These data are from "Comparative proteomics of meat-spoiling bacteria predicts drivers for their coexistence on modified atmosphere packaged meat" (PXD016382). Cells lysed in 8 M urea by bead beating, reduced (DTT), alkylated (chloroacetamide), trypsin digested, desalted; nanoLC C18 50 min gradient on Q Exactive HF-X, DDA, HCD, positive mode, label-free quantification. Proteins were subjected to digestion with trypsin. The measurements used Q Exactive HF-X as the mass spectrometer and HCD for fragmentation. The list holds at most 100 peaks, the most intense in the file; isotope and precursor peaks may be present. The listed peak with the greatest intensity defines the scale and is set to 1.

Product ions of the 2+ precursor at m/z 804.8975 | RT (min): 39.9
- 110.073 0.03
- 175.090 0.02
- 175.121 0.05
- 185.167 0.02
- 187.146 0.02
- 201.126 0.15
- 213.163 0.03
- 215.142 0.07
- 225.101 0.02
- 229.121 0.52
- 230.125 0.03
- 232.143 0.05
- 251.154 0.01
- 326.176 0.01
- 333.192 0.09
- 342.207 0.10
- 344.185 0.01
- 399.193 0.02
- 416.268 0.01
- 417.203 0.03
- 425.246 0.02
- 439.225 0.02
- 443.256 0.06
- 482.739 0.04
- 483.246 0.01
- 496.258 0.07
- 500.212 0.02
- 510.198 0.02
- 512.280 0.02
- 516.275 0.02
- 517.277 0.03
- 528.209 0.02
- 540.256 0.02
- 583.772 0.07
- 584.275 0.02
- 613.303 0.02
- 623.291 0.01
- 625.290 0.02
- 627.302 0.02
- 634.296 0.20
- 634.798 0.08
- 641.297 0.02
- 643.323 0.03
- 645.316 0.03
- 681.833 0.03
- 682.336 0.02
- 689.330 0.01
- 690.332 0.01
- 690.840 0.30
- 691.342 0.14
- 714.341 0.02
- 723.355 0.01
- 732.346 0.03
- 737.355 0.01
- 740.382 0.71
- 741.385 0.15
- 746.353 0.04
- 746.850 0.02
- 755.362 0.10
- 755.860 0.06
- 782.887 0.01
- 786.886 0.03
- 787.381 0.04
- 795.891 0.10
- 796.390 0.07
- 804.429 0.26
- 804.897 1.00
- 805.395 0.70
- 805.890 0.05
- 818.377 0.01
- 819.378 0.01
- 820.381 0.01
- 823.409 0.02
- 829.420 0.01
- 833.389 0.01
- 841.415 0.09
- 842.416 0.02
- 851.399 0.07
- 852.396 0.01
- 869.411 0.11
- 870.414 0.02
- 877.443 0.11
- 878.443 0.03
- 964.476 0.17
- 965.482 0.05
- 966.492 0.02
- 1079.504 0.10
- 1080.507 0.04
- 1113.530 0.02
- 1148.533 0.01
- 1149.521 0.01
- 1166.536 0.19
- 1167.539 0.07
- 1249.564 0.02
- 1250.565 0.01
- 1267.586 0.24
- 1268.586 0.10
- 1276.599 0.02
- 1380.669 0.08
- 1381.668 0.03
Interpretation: VEITSDSHPFYTGR
Estimated probability: 99%
Modified residues: none
Elemental formula: C71H105N19O24
Share of listed intensity explained: 90%
Bonds covered: 13 of 13
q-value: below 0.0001
Fragment assignments:
* 175.121 = y1
* 232.143 = y2
* 333.192 = y3
* 496.258 = y4
* 643.323 = y5
* 740.382 = y6
* 877.443 = y7
* 439.225 = y7^2
* 964.476 = y8
* 482.739 = y8^2
* 1079.504 = y9
* 540.256 = y9^2
* 1166.536 = y10
* 583.772 = y10^2
* 1267.586 = y11
* 634.296 = y11^2
* 1380.669 = y12
* 690.840 = y12^2
* 755.362 = y13^2
* 229.121 = b2
* 342.207 = b3
* 443.256 = b4
* 645.316 = b6
* 732.346 = b7
* 869.411 = b8
* 1113.530 = b10
* 1276.599 = b11
* 689.330 = b12^2
* 723.355 = y6-NH3
* 1148.533 = y10-H2O
* 625.290 = y11-H2O^2
* 681.833 = y12-H2O^2
* 746.353 = y13-H2O^2
* 425.246 = b4-H2O
* 512.280 = b5-H2O
* 627.302 = b6-H2O
* 714.341 = b7-H2O
* 851.399 = b8-H2O
* 201.126 = a2
* 841.415 = a8
* 795.891 = p-H2O^2
* 804.897 = p^2
* 187.146 = internal IT-CO
* 215.142 = internal IT
* 225.101 = internal SH
* 326.176 = internal EIT-H2O
* 344.185 = internal EIT
* 417.203 = internal ITSD
* 110.073 = imm H
* 230.125 = b2 isotope
* 483.246 = y8^2 isotope
* 584.275 = y10^2 isotope
* 634.798 = y11^2 isotope
* 682.336 = y12-H2O^2 isotope
* 691.342 = y12^2 isotope
* 741.385 = y6 isotope
* 746.850 = y13-H2O^2 isotope
* 755.860 = y13^2 isotope
* 796.390 = p-H2O^2 isotope
* 805.395 = p^2 isotope
* 805.890 = p^2 2nd isotope
* 842.416 = a8 isotope
* 852.396 = b8-H2O isotope
* 870.414 = b8 isotope
* 878.443 = y7 isotope
* 965.482 = y8 isotope
* 966.492 = y8 2nd isotope
* 1080.507 = y9 isotope
* 1167.539 = y10 isotope
* 1268.586 = y11 isotope
* 1381.668 = y12 isotope